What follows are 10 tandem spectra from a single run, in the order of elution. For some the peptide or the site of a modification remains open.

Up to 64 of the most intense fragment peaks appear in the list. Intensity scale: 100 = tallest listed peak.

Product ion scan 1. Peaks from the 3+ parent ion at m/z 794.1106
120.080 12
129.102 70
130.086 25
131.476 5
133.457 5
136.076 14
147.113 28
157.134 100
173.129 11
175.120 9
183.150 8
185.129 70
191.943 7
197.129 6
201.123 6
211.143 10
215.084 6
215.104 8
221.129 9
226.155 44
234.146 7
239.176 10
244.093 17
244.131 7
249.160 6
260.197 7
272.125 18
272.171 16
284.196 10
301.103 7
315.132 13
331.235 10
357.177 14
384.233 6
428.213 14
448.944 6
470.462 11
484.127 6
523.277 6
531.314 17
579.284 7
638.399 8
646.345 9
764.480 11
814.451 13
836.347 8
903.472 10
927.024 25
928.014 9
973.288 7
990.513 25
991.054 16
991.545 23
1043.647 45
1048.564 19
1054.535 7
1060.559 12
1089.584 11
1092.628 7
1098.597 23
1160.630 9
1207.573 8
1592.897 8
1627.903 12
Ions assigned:
* 147.113 = y1
* 260.197 = y2
* 331.235 = y3
* 531.314 = y5
* 646.345 = y6
* 903.472 = y8
* 990.513 = y9
* 1089.584 = y10
* 1160.630 = y11
* 1627.903 = y15
* 814.451 = y15^2
* 927.024 = y17^2
* 991.054 = y19^2
* 1048.564 = y20^2
* 185.129 = b2
* 284.196 = b3
* 1060.559 = b21^2
* 129.102 = y1-H2O
* 130.086 = y1-NH3
* 157.134 = a2
* 183.150 = internal PL-CO
* 211.143 = internal PL
* 215.104 = internal VD
* 226.155 = internal PK
* 244.093 = internal DGA
* 272.125 = internal VDG
Possible sequences:
* ALVDGAPKPLKEAVSKEDAEAIK at M+1 [99%]

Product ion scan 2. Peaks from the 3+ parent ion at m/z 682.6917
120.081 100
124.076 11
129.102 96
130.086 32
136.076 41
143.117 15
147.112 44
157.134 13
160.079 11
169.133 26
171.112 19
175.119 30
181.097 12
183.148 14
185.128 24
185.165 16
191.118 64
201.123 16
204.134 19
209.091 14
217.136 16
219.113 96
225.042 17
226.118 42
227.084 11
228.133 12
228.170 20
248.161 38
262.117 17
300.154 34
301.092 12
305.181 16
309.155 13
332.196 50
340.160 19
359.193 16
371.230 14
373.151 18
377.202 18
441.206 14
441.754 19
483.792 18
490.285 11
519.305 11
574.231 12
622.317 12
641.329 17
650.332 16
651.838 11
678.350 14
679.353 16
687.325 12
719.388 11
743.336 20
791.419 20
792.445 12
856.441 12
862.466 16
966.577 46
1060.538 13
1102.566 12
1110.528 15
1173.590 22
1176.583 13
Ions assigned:
* 147.112 = y1
* 248.161 = y2
* 377.202 = y3
* 490.285 = y4
* 678.350 = y6
* 791.419 = y7
* 862.466 = y8
* 1176.583 = y11
* 129.102 = y1-H2O
* 130.086 = y1-NH3
* 359.193 = y3-H2O
* 120.081 = immonium F
Possible sequences:
* KFHGGVLMGQEALGMIETK [90%]
Peptide ends: one end was not made by the enzyme

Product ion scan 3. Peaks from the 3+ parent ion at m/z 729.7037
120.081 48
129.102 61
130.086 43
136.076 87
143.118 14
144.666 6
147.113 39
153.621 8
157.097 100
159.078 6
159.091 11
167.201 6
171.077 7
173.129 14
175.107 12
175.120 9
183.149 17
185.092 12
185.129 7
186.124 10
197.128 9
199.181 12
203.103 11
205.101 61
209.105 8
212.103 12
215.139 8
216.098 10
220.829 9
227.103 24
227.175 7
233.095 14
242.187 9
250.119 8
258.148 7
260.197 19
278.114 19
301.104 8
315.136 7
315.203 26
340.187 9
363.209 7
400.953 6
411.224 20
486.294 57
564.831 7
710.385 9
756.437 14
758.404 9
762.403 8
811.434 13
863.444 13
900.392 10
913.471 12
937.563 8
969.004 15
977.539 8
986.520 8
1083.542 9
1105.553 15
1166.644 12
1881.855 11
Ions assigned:
* 147.113 = y1
* 260.197 = y2
* 486.294 = y4
* 710.385 = y6
* 811.434 = y7
* 1166.644 = y10
* 913.471 = y16^2
* 233.095 = b2
* 129.102 = y1-H2O
* 130.086 = y1-NH3
* 242.187 = y2-H2O
* 969.004 = y17-NH3^2
* 205.101 = a2
* 340.187 = internal PEI
Possible sequences:
* TMQSEDSLKELLTSHPEIK at M+1 [90%]

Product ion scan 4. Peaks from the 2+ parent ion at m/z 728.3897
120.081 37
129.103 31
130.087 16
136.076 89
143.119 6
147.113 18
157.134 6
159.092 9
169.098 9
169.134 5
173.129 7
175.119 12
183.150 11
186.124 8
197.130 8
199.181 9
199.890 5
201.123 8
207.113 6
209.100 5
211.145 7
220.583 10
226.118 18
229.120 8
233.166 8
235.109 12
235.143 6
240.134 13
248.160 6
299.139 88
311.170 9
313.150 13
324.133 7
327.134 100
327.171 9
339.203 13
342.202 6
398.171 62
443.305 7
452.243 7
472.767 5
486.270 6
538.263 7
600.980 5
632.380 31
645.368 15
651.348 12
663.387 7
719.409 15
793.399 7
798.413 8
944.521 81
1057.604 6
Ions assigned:
* 147.113 = y1
* 632.380 = y5
* 719.409 = y6
* 944.521 = y8
* 472.767 = y8^2
* 1057.604 = y9
* 327.134 = b2
* 398.171 = b3
* 129.103 = y1-H2O
* 130.087 = y1-NH3
* 299.139 = a2
* 183.150 = internal LP-CO
* 207.113 = internal YA-CO
* 211.145 = internal LP
* 226.118 = internal PQ
* 235.109 = internal YA
* 313.150 = internal PQS
* 339.203 = internal LPQ
* 486.270 = internal PQLF
* 538.263 = internal PQSPQ
* 651.348 = internal PQSPQL
* 120.081 = immonium F
* 136.076 = immonium Y
Possible sequences:
* YYALPQSPQLFK at M+1 [99%]

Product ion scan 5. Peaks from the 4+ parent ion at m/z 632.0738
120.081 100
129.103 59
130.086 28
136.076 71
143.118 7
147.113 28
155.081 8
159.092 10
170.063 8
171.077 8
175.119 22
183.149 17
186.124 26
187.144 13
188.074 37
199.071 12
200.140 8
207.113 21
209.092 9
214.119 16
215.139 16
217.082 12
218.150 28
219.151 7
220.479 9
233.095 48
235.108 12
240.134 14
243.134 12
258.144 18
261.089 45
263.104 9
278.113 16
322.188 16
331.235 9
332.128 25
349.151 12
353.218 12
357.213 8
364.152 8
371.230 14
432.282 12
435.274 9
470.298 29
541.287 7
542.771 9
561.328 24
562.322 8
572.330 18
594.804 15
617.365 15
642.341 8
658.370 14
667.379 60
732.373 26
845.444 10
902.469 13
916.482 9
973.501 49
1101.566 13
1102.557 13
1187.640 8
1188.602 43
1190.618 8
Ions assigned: none
Possible sequences: no peptide assigned

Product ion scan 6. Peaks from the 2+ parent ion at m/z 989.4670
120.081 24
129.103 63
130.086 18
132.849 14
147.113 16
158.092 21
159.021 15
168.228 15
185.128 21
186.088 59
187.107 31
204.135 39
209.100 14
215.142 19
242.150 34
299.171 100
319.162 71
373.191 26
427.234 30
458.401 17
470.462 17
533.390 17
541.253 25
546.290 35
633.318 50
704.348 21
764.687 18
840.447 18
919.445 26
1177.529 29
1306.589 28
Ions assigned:
* 147.113 = y1
* 204.135 = y2
* 319.162 = y3
* 546.290 = y6
* 633.318 = y7
* 704.348 = y8
* 919.445 = y10
* 1177.529 = y12
* 1306.589 = y13
* 186.088 = b2
* 299.171 = b3
* 427.234 = b4
* 129.103 = y1-H2O
* 130.086 = y1-NH3
* 187.107 = y2-NH3
* 541.253 = b5-NH3
* 158.092 = a2
* 185.128 = internal AL
* 242.150 = internal LQ
* 373.191 = internal LQM
Possible sequences:
* NALQMLEEETNASGGIN(+0.98)GK at M+1 [65%]

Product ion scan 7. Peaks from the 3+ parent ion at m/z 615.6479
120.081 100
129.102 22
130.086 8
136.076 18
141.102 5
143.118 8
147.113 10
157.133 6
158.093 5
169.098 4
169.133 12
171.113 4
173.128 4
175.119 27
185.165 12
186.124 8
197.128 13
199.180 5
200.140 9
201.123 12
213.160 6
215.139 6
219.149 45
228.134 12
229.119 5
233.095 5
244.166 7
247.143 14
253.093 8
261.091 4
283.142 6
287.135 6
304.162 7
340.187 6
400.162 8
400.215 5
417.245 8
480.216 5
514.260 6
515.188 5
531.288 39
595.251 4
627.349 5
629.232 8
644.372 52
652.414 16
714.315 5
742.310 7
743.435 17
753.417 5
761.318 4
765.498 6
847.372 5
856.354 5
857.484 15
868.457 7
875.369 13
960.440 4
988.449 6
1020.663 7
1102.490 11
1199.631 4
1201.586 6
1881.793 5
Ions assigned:
* 175.119 = y1
* 304.162 = y2
* 417.245 = y3
* 531.288 = y4
* 644.372 = y5
* 743.435 = y6
* 857.484 = y7
* 1199.631 = y10
* 247.143 = b2
* 761.318 = b6
* 875.369 = b7
* 988.449 = b8
* 1102.490 = b9
* 158.093 = y1-NH3
* 287.135 = y2-NH3
* 400.215 = y3-NH3
* 514.260 = y4-NH3
* 627.349 = y5-NH3
* 219.149 = a2
* 847.372 = a7
* 185.165 = internal VL-CO
* 200.140 = internal NI-CO
* 213.160 = internal VL
* 228.134 = internal NI
* 253.093 = internal DH
* 400.162 = internal FDH
* 515.188 = internal FDHN(+0.98)
* 120.081 = immonium F
Possible sequences:
* FVFDHN(+0.98)NINVLNLER [80%]
* FVFDHNN(+0.98)INVLNLER [15%]

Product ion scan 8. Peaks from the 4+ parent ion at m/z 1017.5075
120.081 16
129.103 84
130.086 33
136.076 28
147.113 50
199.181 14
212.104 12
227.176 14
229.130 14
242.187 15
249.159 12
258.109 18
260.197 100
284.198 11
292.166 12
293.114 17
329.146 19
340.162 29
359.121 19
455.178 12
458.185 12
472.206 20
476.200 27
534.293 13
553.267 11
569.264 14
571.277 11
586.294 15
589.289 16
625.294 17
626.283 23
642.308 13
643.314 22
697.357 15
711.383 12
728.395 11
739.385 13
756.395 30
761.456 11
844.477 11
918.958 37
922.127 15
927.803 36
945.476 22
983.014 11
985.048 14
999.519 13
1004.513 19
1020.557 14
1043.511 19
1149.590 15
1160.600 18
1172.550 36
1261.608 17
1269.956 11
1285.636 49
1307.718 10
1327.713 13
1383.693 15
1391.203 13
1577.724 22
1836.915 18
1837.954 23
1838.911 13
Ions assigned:
* 147.113 = y1
* 260.197 = y2
* 1149.590 = y10
* 1383.693 = y12
* 1836.915 = y16
* 918.958 = y16^2
* 983.014 = y17^2
* 1391.203 = y25^2
* 927.803 = y25^3
* 476.200 = b5
* 589.289 = b6
* 1043.511 = b9
* 1172.550 = b10
* 1285.636 = b11
* 643.314 = b11^2
* 129.103 = y1-H2O
* 130.086 = y1-NH3
* 242.187 = y2-H2O
* 258.109 = b3-H2O
* 329.146 = b4-H2O
* 458.185 = b5-H2O
* 571.277 = b6-H2O
* 212.104 = internal PGG
* 292.166 = internal YK
* 293.114 = internal YE
* 340.162 = internal PGGQ
* 534.293 = internal EIYK
* 120.081 = immonium F
* 136.076 = immonium Y
Possible sequences:
* SSTAEIYKYEIPGGQYSNLKPQVESFGLGDRFEDIK at M+1 [90%]

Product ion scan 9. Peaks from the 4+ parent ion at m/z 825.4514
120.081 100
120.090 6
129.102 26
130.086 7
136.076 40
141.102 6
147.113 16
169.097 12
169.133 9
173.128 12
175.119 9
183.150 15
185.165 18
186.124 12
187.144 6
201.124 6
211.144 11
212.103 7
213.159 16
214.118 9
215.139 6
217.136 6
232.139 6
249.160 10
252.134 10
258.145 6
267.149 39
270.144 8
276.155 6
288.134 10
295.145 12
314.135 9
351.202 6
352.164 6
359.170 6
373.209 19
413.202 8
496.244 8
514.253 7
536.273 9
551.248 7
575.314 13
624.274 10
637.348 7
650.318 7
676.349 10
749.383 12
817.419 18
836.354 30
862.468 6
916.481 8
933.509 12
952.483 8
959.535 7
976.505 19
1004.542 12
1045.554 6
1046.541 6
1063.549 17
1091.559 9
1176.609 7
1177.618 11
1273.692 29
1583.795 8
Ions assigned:
* 175.119 = y1
* 575.314 = y5
* 817.419 = y7
* 916.481 = y8
* 1063.549 = y9
* 1273.692 = y11
* 637.348 = y11^2
* 186.124 = y3-H2O^2
* 1045.554 = y9-H2O
* 1046.541 = y9-NH3
* 252.134 = internal PAT-H2O
* 270.144 = internal PAT
* 120.081 = immonium F
Possible sequences:
* GNTATNVLKPATLETGAVVSVPIFVNQGETIR at M+2 [45%]
* GN(+0.98)TATNVLKPATLETGAVVSVPIFVNQGETIR at M+1 [10%]
* GNTATN(+0.98)VLKPATLETGAVVSVPIFVNQGETIR at M+1 [5%]

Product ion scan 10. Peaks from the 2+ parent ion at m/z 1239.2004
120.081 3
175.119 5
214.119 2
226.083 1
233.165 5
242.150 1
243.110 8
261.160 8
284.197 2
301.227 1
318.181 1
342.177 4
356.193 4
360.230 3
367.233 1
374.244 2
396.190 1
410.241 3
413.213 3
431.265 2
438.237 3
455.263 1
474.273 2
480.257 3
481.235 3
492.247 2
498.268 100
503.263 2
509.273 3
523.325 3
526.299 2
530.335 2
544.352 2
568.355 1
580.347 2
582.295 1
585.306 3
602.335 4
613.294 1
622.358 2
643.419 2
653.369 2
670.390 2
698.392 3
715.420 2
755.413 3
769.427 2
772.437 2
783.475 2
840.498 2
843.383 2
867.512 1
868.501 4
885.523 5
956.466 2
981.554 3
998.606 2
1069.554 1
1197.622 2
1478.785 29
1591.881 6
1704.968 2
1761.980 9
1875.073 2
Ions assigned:
* 175.119 = y1
* 498.268 = y4
* 613.294 = y5
* 843.383 = y7
* 956.466 = y8
* 1069.554 = y9
* 1197.622 = y10
* 1478.785 = y13
* 1591.881 = y14
* 1704.968 = y15
* 1761.980 = y16
* 1875.073 = y17
* 261.160 = b2
* 360.230 = b3
* 474.273 = b4
* 602.335 = b5
* 715.420 = b6
* 772.437 = b7
* 885.523 = b8
* 998.606 = b9
* 480.257 = y4-H2O
* 481.235 = y4-NH3
* 585.306 = b5-NH3
* 698.392 = b6-NH3
* 755.413 = b7-NH3
* 867.512 = b8-H2O
* 868.501 = b8-NH3
* 233.165 = a2
* 214.119 = internal VN
* 242.150 = internal QL
* 243.110 = internal NQ
* 284.197 = internal LGL
* 342.177 = internal VNQ
* 356.193 = internal NQL
* 410.241 = internal PAIQ
* 413.213 = internal NQLG
* 455.263 = internal LVNQ
* 523.325 = internal PAIQI
* 120.081 = immonium F
Possible sequences:
* FLVNQLGLIPAIQIITEDPPER at M+1 [99%]

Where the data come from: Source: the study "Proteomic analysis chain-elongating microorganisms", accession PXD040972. A chain-elongating enrichment culture dominated by Clostridium kluyveri was grown in batch bioreactors with ethanol as the only substrate (or with added acetate or butyrate) to test whether the catabolic stoichiometry shifts, for example to direct ethanol-to-hexanoate conversion. Whole-cell shotgun proteomics compared biomass from the inoculum with samples taken at the start of later metabolic phases of the ethanol-only batch, each injected in technical replicate. The digest was prepared with trypsin. Fragmentation was carried out by HCD, with Q Exactive as the instrument.